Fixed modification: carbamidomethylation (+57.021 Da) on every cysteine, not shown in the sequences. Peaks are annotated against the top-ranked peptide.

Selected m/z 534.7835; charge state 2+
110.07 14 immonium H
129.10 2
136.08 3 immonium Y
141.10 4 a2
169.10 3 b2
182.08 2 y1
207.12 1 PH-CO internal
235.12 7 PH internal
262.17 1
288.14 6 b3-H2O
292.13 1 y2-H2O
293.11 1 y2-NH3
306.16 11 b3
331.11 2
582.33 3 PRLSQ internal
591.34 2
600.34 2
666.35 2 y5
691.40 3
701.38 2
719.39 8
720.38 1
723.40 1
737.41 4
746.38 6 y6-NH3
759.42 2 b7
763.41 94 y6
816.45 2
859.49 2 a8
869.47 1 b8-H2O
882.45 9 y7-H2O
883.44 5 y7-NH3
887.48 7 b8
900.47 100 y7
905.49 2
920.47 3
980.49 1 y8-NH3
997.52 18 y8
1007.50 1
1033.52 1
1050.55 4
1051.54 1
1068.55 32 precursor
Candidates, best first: {"APHPRLSQY": "near certain"}
Calculated mass: 1067.5512 Da | Explained intensity: 89% | Observed mass: 1067.552 Da

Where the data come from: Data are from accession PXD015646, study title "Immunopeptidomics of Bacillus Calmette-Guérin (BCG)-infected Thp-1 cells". Take into account that no protease digestion was applied to these peptides. For these measurements the instrument was Orbitrap Fusion Lumos.